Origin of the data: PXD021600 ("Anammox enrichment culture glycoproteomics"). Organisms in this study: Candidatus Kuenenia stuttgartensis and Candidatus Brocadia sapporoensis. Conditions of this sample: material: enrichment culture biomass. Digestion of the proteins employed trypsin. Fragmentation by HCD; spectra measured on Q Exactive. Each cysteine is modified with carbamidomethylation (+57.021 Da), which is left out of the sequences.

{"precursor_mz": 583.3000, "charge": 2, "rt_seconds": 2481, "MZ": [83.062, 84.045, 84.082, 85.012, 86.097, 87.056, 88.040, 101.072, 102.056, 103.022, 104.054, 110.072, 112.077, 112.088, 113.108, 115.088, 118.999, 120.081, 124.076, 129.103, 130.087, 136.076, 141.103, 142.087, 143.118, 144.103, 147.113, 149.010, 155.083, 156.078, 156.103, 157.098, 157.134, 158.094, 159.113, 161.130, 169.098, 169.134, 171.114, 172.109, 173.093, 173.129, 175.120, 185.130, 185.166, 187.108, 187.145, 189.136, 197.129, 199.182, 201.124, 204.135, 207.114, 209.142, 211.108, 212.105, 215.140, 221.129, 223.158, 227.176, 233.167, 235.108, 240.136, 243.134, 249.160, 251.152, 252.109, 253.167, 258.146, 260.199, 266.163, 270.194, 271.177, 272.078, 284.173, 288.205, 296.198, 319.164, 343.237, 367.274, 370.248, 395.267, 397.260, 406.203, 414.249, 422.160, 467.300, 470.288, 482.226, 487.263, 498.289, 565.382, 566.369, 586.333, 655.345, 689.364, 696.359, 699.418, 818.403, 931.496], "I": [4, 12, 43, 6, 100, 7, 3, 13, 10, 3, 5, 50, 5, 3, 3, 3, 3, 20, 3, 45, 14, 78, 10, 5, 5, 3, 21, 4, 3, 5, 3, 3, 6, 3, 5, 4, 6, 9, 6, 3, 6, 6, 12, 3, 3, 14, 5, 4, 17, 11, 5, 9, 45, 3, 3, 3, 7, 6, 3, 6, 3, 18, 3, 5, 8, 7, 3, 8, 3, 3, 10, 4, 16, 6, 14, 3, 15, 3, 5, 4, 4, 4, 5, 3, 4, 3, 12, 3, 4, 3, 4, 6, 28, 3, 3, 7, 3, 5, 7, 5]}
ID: AYLEYELHK - 99%
Cleavages seen: 6 of 8; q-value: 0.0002; Protein match: Histidine--tRNA ligase (hisS, Q1PXT4); Protein positions: 99-107; Protein's organism: Kuenenia stuttgartiensis; Measured neutral mass: 1164.585 Da; Order not fixed by the main ion series: A1-Y2, Y5-E6
Explained peaks:
147.113 y1 +K
284.173 y2 +H
397.260 y3 +L
689.364 y5 +YE
818.403 y6 +E
931.496 y7 +L
235.108 b2 +AY
129.103 y1-H2O
130.087 y1-NH3
266.163 y2-H2O
207.114 a2
422.160 internal-EYE
84.045 imm(E-H2O)
84.082 imm(K-NH3)
86.097 imm(L/I)
102.056 imm(E)
110.072 imm(H)
136.076 imm(Y)